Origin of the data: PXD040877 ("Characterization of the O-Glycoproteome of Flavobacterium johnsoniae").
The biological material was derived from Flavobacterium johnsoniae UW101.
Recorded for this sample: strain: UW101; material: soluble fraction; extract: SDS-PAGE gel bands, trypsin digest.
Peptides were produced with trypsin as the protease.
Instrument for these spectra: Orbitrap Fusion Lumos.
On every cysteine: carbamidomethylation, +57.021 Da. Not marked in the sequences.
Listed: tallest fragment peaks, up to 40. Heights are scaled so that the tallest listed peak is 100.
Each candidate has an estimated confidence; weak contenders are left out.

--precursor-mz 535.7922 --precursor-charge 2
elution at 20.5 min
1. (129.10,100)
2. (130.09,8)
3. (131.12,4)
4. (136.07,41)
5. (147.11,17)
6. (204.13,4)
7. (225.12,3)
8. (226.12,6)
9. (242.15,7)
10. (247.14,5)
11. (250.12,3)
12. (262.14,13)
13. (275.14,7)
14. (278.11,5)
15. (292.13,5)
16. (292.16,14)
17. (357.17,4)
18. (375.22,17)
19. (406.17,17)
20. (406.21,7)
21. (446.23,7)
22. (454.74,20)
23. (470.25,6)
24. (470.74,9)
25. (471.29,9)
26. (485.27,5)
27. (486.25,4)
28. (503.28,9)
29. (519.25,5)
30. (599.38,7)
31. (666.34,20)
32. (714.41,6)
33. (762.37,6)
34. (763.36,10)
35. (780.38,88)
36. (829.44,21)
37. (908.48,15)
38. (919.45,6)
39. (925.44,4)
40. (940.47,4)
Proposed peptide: IQDN(deam)KGPLGK
Chance of being right: 99%
Chemical formula: C46H79N13O16 | Theoretical neutral mass: 1069.5768 Da | Error: -6.5 ppm | Matched intensity: 37% | Bonds covered: 6 of 9 | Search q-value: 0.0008 | Source protein: 8-amino-7-oxononanoate synthase (Fjoh_2419, A5FH75) | Location: 9-18 | Organism: Flavobacterium johnsoniae | Order not fixed by the main ion series: I1-Q2, G6-L8
Marked peaks:
147.11	y(1)
204.13	y(2)
471.29	y(5)
599.38	y(6)
714.41	y(7)
829.44	y(8)
242.15	b(2)
357.17	b(3)
129.10	y(1)-H2O
130.09	y(1)-NH3
940.47	y(9)-NH3
470.25	y(9)-H2O^2
470.74	y(9)-NH3^2
225.12	b(2)-NH3